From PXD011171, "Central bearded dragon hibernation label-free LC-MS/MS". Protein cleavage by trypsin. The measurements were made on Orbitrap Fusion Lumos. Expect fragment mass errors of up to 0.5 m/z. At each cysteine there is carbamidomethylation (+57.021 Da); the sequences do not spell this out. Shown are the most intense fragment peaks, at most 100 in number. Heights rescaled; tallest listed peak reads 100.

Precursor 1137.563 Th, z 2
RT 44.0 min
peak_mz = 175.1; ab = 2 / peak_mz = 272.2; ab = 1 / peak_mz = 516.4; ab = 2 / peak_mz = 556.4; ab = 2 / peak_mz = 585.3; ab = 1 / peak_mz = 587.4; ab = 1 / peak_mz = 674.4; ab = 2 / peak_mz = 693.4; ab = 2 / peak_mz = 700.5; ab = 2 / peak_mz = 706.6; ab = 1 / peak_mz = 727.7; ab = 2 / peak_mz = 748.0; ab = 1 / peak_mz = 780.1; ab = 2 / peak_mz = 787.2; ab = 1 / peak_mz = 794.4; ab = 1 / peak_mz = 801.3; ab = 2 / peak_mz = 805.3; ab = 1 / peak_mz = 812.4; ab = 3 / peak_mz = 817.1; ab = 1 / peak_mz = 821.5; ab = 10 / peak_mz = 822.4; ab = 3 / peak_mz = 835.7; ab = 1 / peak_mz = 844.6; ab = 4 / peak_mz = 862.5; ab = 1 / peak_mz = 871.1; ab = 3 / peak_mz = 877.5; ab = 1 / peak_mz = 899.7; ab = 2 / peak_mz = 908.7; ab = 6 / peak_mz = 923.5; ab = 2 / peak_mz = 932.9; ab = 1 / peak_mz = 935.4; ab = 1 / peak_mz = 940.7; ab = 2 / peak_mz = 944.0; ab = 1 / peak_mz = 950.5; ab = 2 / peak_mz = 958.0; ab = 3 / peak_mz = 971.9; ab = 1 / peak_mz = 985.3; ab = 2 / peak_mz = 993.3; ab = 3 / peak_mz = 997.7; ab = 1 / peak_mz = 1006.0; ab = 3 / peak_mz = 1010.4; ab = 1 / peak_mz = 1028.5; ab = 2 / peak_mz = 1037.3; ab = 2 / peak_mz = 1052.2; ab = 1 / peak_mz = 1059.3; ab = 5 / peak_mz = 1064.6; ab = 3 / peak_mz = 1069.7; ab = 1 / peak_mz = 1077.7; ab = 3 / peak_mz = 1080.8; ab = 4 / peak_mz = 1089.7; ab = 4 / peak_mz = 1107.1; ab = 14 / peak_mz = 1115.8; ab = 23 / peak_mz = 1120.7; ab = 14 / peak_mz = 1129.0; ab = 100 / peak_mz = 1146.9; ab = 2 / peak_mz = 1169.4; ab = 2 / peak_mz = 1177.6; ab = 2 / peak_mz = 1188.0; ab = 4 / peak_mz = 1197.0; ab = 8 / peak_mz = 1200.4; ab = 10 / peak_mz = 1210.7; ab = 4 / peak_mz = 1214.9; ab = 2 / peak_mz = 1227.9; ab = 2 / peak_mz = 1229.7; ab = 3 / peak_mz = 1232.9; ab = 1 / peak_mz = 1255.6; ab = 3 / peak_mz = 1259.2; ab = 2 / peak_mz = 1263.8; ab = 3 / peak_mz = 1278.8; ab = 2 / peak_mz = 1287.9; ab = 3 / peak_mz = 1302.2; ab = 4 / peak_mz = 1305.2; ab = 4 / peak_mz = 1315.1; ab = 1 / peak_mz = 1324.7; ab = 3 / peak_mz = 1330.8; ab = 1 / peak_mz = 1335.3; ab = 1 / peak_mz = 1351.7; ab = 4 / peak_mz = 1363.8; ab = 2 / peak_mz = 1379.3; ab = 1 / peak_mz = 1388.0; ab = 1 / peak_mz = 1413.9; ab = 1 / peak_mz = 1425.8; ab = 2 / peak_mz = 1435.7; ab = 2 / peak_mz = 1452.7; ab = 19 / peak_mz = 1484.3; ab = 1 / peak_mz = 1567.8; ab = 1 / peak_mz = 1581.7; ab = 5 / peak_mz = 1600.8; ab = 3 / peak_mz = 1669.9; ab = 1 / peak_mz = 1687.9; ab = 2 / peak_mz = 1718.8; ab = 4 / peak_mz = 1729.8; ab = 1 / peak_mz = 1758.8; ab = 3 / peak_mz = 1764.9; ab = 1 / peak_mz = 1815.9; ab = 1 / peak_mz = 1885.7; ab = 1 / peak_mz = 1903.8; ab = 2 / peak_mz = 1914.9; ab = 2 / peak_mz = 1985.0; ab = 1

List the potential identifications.
RLTGQHETSSINEFSAGVANR (prob. 99%)

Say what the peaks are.
1129.0 is prec-H2O++, 1452.7 is y14+, 821.5 is y8+, 1581.7 is y15+, 1718.8 is y16+, 1351.7 is y13+, 844.6 is b15++, 1210.7 is b11+, 1600.8 is b14+, 1324.7 is b12+, 1064.6 is y10+, 1758.8 is b16+, 822.4 is b7+, 958.0 is b18++, 175.1 is y1+, 1687.9 is b15+, 556.4 is b5+, 516.4 is y5+, 674.4 is y7+, 587.4 is y6+

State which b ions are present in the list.
b5, b7, b11, b12, b14, b15, b16 and b18.

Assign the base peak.
What appears at m/z 1129.0 is prec-H2O++, namely the whole peptide after loss of water.